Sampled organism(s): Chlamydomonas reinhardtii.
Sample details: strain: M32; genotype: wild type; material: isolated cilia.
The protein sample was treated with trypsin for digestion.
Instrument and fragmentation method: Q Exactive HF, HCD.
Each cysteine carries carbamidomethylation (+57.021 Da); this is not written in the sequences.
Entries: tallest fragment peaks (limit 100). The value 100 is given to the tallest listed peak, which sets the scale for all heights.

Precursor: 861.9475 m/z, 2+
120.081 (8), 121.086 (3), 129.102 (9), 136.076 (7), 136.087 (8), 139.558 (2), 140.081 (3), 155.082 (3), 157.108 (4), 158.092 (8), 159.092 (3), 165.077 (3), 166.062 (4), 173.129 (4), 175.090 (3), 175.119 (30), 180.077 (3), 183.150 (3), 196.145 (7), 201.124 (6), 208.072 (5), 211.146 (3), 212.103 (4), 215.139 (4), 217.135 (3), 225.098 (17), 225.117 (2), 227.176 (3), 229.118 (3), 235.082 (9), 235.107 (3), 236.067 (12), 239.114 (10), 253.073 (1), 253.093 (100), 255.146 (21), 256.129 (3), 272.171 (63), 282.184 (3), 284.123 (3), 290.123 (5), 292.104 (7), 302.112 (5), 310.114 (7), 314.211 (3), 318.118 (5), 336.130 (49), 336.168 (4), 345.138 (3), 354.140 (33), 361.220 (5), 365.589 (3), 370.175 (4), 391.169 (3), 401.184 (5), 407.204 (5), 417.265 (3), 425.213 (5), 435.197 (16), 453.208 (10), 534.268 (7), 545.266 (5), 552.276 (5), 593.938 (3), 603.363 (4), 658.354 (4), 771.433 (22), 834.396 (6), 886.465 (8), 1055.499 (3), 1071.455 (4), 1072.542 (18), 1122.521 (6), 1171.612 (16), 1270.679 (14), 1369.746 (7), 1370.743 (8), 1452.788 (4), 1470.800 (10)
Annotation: 175.119 -> y1 | 272.171 -> y2 | 545.266 -> y5 | 658.354 -> y6 | 771.433 -> y7 | 886.465 -> y8 | 1072.542 -> y9 | 1171.612 -> y10 | 1270.679 -> y11 | 1369.746 -> y12 | 1470.800 -> y13 | 253.093 -> b2 | 354.140 -> b3 | 453.208 -> b4 | 552.276 -> b5 | 157.108 -> y1-18 | 158.092 -> y1-17 | 255.146 -> y2-17 | 1452.788 -> y13-18 | 235.082 -> b2-18 | 336.130 -> b3-18 | 435.197 -> b4-18 | 534.268 -> b5-18 | 225.098 -> a2 | 425.213 -> a4 | 173.129 -> int(TV-28) | 201.124 -> int(TV) | 227.176 -> int(LL) | 229.118 -> int(DL) | 239.114 -> int(HT) | 284.123 -> int(GEP) | 302.112 -> int(WD) | 401.184 -> int(VWD) | 159.092 -> imm(W) | 1370.743 -> y12 iso1
Candidate peptides:
#1 DHTVVVWDLLSGEPR [0.99]
Monoisotopic mass: 1721.8737 Da
Share of listed intensity explained: 74%
Cleavages seen: 11 of 14
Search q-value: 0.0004
Protein match: Ion transport domain-containing protein (CHLRE_10g434600v5, A0A2K3DA34)
Protein positions: 204-218
Taxon: Chlamydomonas reinhardtii
Measured neutral mass: 1721.880 Da